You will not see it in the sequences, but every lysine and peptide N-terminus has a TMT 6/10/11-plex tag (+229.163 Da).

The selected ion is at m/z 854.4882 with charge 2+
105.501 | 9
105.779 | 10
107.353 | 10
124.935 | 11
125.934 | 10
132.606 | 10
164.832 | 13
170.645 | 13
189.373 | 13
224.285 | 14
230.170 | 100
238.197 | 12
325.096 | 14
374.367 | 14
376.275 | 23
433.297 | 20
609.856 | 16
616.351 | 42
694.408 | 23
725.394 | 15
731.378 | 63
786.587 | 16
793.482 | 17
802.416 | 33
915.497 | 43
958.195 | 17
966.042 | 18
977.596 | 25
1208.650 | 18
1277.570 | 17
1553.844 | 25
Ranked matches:
- GTLDDAIVFNGK [high]
Mods: only the fixed ones
Chemical formula: C71[13C]8H128N16[15N]2O23
Calculated monoisotopic mass: 1706.9609 Da
Mass error: +0.6 ppm
Cleavages seen: 7 of 11
Peak assignments: y1 (376.275); y2 (433.297); y4 (694.408); y5 (793.482); y7 (977.596); b4 (616.351); b5 (731.378); b6 (802.416); b7 (915.497); intact tag (230.170)

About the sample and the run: Material from Canis lupus familiaris was analysed. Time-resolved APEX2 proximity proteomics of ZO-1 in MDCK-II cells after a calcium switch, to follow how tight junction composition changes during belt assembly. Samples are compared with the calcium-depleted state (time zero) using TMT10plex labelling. The sample: strain: MDCK-II. Peptides were generated by digestion with trypsin. Instrument = Orbitrap Fusion Lumos.